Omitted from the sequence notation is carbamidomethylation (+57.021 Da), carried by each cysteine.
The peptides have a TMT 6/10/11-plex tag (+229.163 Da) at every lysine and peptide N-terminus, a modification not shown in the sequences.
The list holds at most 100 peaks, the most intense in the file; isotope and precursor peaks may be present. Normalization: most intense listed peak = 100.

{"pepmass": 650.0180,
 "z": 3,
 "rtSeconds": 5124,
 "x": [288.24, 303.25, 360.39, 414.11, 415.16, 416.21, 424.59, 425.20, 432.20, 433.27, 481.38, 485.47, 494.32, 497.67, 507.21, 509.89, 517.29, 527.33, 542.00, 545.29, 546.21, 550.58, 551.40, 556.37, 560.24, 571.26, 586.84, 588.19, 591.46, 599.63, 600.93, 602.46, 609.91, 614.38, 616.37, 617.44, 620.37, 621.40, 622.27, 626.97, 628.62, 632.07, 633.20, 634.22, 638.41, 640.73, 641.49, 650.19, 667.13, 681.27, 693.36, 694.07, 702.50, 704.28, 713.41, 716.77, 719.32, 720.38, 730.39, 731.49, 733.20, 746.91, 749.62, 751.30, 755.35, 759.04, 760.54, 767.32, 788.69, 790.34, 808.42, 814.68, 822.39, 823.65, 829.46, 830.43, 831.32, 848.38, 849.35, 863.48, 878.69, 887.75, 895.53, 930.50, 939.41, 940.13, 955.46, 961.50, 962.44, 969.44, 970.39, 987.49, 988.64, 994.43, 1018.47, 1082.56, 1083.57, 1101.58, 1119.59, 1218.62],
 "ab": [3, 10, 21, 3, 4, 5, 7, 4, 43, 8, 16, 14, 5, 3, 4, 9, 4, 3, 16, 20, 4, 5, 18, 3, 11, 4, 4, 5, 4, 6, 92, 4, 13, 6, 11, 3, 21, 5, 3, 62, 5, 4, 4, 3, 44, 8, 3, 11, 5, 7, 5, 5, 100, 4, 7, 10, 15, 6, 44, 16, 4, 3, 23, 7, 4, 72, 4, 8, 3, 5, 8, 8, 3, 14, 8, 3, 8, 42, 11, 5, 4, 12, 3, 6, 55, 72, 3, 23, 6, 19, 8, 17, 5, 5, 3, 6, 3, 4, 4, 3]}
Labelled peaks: {"303.25": "y2", "432.20": "y3", "545.29": "y4", "616.37": "y5", "730.39": "y6", "829.46": "y7", "930.50": "y8", "987.49": "y9", "494.32": "y9++", "848.38": "b5", "961.50": "b6", "481.38": "b6++", "1018.47": "b7", "509.89": "b7++", "1119.59": "b8", "560.24": "b8++", "1218.62": "b9", "609.91": "b9++", "702.50": "b11++", "759.04": "b12++", "823.65": "b13++", "887.75": "b14++", "485.47": "y9-H2O++", "542.00": "y10-H2O++", "831.32": "b5-NH3", "1101.58": "b8-H2O", "814.68": "b13-H2O++", "433.27": "y3 iso1", "546.21": "y4 iso1", "617.44": "y5 iso1", "849.35": "b5 iso1", "962.44": "b6 iso1", "988.64": "y9 iso1"}
Sequence: QEFDVIGTVNALEQR (very strong, 99%)
Chemical formula: C82[13C]4H139N22[15N]O28
Theoretical neutral mass: 1947.0264 Da
Precursor error: +2.9 ppm
Cleavages seen: 10 of 14
Source protein: 4-hydroxy-3-methylbut-2-en-1-yl diphosphate synthase (flavodoxin) (ispG, P62622)
Measured neutral mass: 1947.032 Da
Order not shown by the fragments: Q1-V5

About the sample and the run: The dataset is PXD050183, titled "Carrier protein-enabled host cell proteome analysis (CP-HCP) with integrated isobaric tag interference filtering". Sampled organism(s): Escherichia coli. Sample details: strain: DH5-alpha; material: cell lysate digest; medium: LB broth. Proteins were digested with trypsin. Tandem mass spectra were obtained on Orbitrap Fusion by means of CID fragmentation. Fragments were measured at unit resolution, so match them within 0.5 m/z.